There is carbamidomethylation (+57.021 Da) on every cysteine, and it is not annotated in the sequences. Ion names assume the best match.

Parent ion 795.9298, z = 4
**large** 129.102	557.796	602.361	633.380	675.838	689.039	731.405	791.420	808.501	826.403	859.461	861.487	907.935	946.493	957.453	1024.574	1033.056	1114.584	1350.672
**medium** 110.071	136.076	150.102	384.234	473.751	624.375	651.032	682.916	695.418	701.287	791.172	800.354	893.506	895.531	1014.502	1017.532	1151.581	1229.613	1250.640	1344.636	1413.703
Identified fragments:
y5	602.36
y6 +E	731.41
y7 +Q	859.46
y8 +S	946.49
y8²⁺	473.75
y9 +A	1017.53
y10 +P	1114.58
y10²⁺	557.80
y11 +D	1229.61
y12 +D	1344.64
y15²⁺ +GHL	826.40
y16²⁺ +Y	907.94
b3 +LNR	384.23
b6 +PLT	695.42
b7 +L	808.50
b8 +S	895.53
b9 +E	1024.57
b11²⁺ +KI	633.38
b12²⁺ +V	682.92
b15²⁺ +YGH	861.49
b18²⁺ +LDD	1033.06
b18³⁺	689.04
y1-H2O	129.10
b11-H2O²⁺	624.38
precursor-NH3⁴⁺	791.17
imm H	110.07
imm Y	136.08
precursor-NH3⁴⁺ iso1	791.42
Possible identities:
1) LNRPLTLSEKIVYGHLDDPASQEIERGK isolated at M+2 [0.99]
Mods: none; Formula: C139H228N40O45; Monoisotopic mass: 3177.6782 Da; Intensity explained: 77%; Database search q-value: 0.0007; Protein: Aconitate hydratase, mitochondrial (ACO2, Q99798); Residues: 59-86; Organism: Homo sapiens; Precursor neutral mass: 3179.690 Da (M+2 peak)

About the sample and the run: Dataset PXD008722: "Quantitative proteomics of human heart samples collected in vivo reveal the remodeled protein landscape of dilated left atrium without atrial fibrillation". The specimen is from Homo sapiens. Conditions of this sample: material: right atrium biopsy; clinical group: mitral valve regurgitation; fraction: 1. The enzyme used for digestion was trypsin. Setup: Q Exactive, HCD.